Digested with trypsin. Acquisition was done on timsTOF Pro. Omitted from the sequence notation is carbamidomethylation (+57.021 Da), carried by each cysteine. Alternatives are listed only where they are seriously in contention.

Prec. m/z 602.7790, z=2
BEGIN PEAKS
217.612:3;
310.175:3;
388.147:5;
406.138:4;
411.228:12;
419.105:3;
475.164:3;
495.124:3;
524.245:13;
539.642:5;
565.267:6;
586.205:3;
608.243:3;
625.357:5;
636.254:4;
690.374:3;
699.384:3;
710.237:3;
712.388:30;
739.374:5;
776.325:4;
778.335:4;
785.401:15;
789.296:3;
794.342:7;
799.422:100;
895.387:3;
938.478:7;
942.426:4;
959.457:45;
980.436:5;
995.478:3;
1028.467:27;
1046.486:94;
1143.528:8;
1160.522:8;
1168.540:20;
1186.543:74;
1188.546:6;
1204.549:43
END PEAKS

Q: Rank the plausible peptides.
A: GTSCSSTLTYK (confidence 0.99)

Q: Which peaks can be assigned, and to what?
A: 310.18 y2+, 411.23 y3+, 625.36 y5+, 712.39 y6+, 799.42 y7+, 959.46 y8+, 1046.49 y9+, 406.14 b4+, 794.34 b8+, 895.39 b9+, 942.43 y8-NH3+, 1028.47 y9-H2O+, 565.27 y10-H2O++, 475.16 b5-H2O+, 776.33 b8-H2O+, 1204.55 p+

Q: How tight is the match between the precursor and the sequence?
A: The m/z calculates to 602.7794, so the error is -0.6 ppm.

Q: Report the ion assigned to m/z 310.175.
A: m/z 310.175 is assigned as y2+, that is, the last 2 residues (YK), charge 1+.

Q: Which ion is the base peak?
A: The m/z 799.422 peak is y7+, meaning the last 7 residues (SSTLTYK), charge 1+.

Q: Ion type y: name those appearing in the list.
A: y2, y3, y5, y6, y7, y8 and y9.